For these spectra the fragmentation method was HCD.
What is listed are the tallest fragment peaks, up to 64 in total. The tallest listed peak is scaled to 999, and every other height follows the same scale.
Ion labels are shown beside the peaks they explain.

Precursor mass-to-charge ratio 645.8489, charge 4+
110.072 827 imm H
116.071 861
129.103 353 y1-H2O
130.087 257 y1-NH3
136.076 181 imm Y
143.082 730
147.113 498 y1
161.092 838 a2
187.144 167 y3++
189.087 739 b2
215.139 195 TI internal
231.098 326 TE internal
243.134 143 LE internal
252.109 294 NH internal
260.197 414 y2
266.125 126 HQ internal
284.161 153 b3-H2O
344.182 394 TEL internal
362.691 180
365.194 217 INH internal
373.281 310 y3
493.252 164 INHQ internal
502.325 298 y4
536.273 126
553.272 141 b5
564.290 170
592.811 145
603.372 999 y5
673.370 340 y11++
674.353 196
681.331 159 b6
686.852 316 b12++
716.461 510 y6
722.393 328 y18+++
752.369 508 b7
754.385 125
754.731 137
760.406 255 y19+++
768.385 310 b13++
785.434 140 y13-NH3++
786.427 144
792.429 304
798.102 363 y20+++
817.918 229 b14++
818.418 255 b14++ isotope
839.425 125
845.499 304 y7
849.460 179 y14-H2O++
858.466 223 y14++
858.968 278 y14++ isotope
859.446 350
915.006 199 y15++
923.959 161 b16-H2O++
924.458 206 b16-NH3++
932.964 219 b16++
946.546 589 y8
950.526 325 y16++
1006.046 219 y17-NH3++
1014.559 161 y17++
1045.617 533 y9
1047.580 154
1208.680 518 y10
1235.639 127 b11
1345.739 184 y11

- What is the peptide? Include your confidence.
  STINHQALEQLHYVTELTELIK
Confidence: confident

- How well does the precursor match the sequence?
  Calculated m/z 645.8472 implies an error of +2.7 ppm.

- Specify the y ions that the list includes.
  y1, y2, y3, y4, y5, y6, y7, y8, y9, y10, y11, y14, y15, y16, y17, y18, y19 and y20.

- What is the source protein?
  Guanylate-binding protein 6 (GBP6, Q6ZN66), residues 132 to 153.

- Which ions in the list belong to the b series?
  b2, b5, b6, b7, b11, b12, b13, b14 and b16.